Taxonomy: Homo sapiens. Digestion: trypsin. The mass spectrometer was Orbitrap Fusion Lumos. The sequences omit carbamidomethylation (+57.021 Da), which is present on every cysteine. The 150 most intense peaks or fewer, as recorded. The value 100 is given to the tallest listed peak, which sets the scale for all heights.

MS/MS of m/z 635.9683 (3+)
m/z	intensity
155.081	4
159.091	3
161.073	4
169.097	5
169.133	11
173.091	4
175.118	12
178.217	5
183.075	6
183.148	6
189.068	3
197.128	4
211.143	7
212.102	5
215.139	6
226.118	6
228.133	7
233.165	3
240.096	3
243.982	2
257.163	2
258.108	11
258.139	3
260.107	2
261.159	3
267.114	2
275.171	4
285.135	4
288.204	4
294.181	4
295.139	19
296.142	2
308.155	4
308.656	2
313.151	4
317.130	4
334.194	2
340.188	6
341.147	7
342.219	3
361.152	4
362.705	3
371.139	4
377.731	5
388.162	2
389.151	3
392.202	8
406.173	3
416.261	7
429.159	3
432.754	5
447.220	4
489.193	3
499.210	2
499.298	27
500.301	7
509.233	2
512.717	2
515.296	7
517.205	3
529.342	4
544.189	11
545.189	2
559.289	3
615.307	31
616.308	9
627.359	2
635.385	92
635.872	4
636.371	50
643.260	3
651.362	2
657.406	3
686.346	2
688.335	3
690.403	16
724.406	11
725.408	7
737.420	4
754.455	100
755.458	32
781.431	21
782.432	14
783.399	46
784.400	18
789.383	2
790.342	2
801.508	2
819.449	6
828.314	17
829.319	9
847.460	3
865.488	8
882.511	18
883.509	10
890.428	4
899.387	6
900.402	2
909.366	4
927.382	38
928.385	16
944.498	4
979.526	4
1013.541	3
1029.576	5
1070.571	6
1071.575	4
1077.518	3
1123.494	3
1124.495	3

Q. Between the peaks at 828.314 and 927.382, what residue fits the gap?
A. The interval measures 99.068 and matches valine (V), residue mass 99.068.

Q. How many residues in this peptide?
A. Its length is 18 residues.

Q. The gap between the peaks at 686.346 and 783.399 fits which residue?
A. The step is 97.053; proline (P) has residue mass 97.053 and matches it.

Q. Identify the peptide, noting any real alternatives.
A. FHPDTDDVPVPAPAGDQK
Probability: 99%

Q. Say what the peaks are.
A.
  226.12 PAG internal
  257.16 y2-H2O
  275.17 y2
  285.14 b2
  294.18 PVP internal
  308.16 y6^2+
  308.66 y6^2+ isotope
  341.15 PAGD internal
  392.20 y8^2+
  429.16 PDTD internal
  447.22 y4
  509.23 PAPAGD internal
  512.72 b9^2+
  544.19 PDTDD internal
  545.19 PDTDD internal isotope
  615.31 y6
  616.31 y6 isotope
  643.26 PDTDDV internal
  686.35 y7
  783.40 y8
  784.40 y8 isotope
  828.31 b7
  829.32 b7 isotope
  899.39 a8
  909.37 b8-H2O
  927.38 b8
  928.39 b8 isotope
  979.53 y10
  1123.49 b10
  1124.50 b10 isotope
Probably co-isolated: EAGMQPQLQIR (2+), giving y1 175.12, b3 258.11, y2 288.20, b4 389.15, y3 416.26, b5 517.21, y4 529.34, y5 657.41, y6 754.46, y7 882.51, y9 1070.57